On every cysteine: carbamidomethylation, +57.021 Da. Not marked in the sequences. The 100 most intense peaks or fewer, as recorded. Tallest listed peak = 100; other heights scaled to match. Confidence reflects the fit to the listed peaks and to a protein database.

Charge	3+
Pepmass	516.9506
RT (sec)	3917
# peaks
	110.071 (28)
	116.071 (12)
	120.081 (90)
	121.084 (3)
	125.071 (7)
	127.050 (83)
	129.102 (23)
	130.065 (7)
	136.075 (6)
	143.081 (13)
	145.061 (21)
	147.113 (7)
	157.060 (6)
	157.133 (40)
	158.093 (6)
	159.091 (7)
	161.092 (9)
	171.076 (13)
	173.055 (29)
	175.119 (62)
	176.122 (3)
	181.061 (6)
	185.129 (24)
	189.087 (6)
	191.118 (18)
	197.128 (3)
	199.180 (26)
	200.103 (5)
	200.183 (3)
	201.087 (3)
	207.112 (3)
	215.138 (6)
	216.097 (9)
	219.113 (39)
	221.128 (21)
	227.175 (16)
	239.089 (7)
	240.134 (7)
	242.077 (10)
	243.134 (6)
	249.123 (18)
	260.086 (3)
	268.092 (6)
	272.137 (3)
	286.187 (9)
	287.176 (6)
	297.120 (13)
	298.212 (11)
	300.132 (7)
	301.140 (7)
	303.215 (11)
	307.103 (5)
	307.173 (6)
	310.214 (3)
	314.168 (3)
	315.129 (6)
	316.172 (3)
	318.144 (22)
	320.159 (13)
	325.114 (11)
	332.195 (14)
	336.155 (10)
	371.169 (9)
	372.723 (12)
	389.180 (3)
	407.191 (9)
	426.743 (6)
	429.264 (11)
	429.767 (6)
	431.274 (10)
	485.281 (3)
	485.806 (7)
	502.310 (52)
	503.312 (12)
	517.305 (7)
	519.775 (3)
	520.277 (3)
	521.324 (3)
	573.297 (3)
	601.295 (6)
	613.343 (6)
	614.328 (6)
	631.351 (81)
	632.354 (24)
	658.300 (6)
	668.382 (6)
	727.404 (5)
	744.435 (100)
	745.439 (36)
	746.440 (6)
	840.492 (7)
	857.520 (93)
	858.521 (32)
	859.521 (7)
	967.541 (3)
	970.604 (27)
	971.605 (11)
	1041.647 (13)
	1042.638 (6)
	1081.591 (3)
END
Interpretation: GDSTFAILLEAQKR
Probability: 99%
Modifications: none
Monoisotopic mass: 1547.8308 Da
Observed mass: 1547.830 Da
Residues the ladder does not order: G1-D2, T4-F5
Peak identities:
ion	m/z
F immonium	120.081
F immonium isotope	121.084
a2	145.061
internal AI-CO	157.133
y1-NH3	158.093
internal ST-CO	161.092
internal ST-H2O	171.076
b2	173.055
y1	175.119
y1 isotope	176.122
internal AI	185.129
internal ST	189.087
internal FA-CO	191.118
internal IL-CO	199.180
internal AQ	200.103
internal IL-CO isotope	200.183
internal EA	201.087
internal LE-CO	215.138
internal FA	219.113
internal TF-CO	221.128
internal IL	227.175
b3-H2O	242.077
internal LE	243.134
internal TF	249.123
b3	260.086
y2-NH3	286.187
internal AIL	298.212
y2	303.215
y5-H2O++	307.173
internal LEA	314.168
internal STF-H2O	318.144
internal TFA	320.159
internal FAI	332.195
internal STF	336.155
y6++	372.723
internal STFA	407.191
y7++	429.264
y7++ isotope	429.767
y3	431.274
y4-NH3	485.281
y8++	485.806
y4	502.310
y4 isotope	503.312
y9++	521.324
y5-H2O	613.343
y5-NH3	614.328
y5	631.351
y5 isotope	632.354
y6-NH3	727.404
y6	744.435
y6 isotope	745.439
y6 2nd isotope	746.440
y7-NH3	840.492
y7	857.520
y7 isotope	858.521
y7 2nd isotope	859.521
y8	970.604
y8 isotope	971.605
y9	1041.647

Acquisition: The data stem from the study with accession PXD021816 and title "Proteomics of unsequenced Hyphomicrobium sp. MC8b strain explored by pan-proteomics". The sample was prepared from Hyphomicrobium sp. MC8b. Experimental condition: strain: MC8b; material: cells; medium: mineral minimal medium; time: exponential phase; genome: PRJEB40967. The protein sample was treated with trypsin for digestion. Source instrument: Q Exactive HF.